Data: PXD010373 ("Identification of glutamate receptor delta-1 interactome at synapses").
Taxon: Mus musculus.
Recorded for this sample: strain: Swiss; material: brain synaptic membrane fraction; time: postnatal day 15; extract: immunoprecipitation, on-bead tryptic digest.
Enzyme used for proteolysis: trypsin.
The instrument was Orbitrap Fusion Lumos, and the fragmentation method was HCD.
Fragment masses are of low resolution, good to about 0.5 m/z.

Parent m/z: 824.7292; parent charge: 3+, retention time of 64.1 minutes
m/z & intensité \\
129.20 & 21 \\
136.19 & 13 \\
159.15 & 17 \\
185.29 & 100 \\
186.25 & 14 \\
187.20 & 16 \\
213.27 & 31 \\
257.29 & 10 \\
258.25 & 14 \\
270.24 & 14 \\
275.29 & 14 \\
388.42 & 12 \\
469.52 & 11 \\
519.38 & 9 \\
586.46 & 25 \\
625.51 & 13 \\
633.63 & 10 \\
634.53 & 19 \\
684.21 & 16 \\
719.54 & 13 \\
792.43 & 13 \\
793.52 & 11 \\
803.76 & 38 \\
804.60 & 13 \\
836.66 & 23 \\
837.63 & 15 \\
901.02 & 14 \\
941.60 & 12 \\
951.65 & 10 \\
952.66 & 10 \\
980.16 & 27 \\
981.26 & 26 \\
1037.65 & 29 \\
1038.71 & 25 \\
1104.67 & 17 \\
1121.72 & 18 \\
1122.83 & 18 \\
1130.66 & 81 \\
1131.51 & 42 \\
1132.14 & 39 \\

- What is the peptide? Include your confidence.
  #1 VIGEDGTEGYSDLFRENAMLQK (confidence 99%)

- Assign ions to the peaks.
  * 129.20 = y1-H2O+
* 136.19 = imm. Y
* 185.29 = a2+
* 213.27 = b2+
* 257.29 = y2-H2O+
* 258.25 = y2-NH3+
* 270.24 = b3+
* 275.29 = y2+
* 388.42 = y3+
* 519.38 = y4+
* 625.51 = y10++
* 836.66 = y14++
* 901.02 = y15++
* 951.65 = y16++
* 980.16 = y17++
* 1037.65 = y18++
* 1121.72 = y20-H2O++
* 1130.66 = y20++